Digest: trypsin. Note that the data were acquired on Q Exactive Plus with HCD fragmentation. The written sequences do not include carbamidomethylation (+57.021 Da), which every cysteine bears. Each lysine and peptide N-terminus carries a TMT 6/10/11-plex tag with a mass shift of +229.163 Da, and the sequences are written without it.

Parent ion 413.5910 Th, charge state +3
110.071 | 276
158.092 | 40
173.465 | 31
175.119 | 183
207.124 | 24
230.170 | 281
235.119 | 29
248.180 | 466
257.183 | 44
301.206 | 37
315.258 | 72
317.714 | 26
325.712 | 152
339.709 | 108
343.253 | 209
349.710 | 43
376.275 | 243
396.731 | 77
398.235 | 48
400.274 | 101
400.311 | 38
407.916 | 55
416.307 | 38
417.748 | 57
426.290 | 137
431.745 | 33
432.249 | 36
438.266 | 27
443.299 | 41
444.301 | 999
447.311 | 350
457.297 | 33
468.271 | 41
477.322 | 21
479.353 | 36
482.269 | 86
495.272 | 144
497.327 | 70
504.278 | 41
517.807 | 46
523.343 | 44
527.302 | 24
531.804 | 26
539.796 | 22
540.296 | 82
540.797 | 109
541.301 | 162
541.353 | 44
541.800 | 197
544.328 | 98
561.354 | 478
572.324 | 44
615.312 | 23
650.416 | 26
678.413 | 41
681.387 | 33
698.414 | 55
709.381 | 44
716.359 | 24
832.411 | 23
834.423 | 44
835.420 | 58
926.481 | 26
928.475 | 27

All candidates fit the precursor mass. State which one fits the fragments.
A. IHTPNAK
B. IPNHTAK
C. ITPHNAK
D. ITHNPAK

Answer: C, ITPHNAK. Ion types: b and y; matched: 8 for A, 5 for B, 13 for C and 7 for D.

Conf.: 99%
Identified fragments:
  376.275 y1
  447.311 y2
  561.354 y3
  698.414 y4
  349.710 y4^2
  398.235 y5^2
  343.253 b1
  444.301 b2
  541.353 b3
  678.413 b4
  339.709 b4^2
  396.731 b5^2
  432.249 b6^2
  544.328 y3-NH3
  681.387 y4-NH3
  426.290 b2-H2O
  523.343 b3-H2O
  315.258 a1
  416.307 a2
  650.416 a4
  407.916 p-NH3^3
  207.124 internal-PH-CO
  235.119 internal-PH
  110.071 imm H
  230.170 whole tag